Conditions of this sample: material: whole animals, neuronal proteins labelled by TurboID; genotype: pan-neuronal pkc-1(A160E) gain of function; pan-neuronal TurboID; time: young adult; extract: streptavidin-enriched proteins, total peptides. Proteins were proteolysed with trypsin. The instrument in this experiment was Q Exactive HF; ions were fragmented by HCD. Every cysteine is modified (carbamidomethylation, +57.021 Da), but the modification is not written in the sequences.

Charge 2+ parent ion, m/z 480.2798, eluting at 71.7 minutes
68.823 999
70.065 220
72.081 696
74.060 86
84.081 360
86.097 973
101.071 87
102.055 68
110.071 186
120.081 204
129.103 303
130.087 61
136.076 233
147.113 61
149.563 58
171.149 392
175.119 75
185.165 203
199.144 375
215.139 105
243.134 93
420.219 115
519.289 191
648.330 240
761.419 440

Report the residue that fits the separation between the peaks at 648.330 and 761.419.
Taking the difference yields 113.089, in agreement with leucine or isoleucine (L/I), residue mass 113.084.

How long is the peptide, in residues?
9 residues in total.

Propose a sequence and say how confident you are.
{"VVLEVASSR": "secure, 99%"}

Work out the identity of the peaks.
V immonium (72.081), L/I immonium (86.097), E immonium (102.055), a2+ (171.149), y1+ (175.119), b2+ (199.144), int. LE-CO (215.139), int. LE (243.134), y4+ (420.219), y5+ (519.289), y6+ (648.330), y7+ (761.419)

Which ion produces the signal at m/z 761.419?
The ion y7+ accounts for m/z 761.419: the last 7 residues (LEVASSR), charge 1+.

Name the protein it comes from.
Ubiquitin carboxyl-terminal hydrolase 47 (CELE_T05H10.1, Q22240), residues 706 to 714.